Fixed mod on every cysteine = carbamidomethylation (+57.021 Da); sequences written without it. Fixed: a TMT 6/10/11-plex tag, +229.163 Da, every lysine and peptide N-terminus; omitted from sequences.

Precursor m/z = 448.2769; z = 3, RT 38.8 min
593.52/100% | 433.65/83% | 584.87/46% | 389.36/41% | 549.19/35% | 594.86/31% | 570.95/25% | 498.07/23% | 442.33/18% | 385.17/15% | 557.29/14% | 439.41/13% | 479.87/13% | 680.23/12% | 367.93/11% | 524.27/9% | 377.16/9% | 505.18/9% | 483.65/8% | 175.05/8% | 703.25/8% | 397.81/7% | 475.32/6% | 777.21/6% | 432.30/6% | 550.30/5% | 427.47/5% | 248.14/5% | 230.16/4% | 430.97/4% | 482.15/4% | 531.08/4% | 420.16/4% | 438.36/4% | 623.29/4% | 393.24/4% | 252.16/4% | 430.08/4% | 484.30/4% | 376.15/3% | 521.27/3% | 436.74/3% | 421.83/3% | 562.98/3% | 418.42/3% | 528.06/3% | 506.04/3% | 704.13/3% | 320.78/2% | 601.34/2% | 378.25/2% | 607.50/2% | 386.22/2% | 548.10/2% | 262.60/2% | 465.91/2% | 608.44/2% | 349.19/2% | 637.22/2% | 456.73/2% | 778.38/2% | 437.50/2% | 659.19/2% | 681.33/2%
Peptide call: FATPGVRPLR
Match probability: 0.99
PTMs: only the fixed ones
Formula: C59[13C]4H104N17[15N]O14
Monoisotopic mass: 1341.8084 Da
Backbone bonds with an ion: 5 of 9
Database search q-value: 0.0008
Protein's organism: Mus musculus
Stretches of unproven order: A2-T3, P4-G5, V6-R7, P8-L9
Explained peaks:
  175.05 y1
  320.78 y5++
  377.16 b1
  378.25 b1 M+1
  385.17 y3
  386.22 y3 M+1
  397.81 y7++
  439.41 y8-H2O++
  442.33 prec-H2O+++
  479.87 b7++
  483.65 y9++
  521.27 a3
  524.27 y4-NH3
  549.19 b3
  550.30 b3 M+1
  584.87 b9++
  703.25 b5
  704.13 b5 M+1

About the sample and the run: Source organism: Mus musculus. The proteins underwent trypsin digestion. Fragmented by CID. Fragment m/z values are accurate only to about 0.5.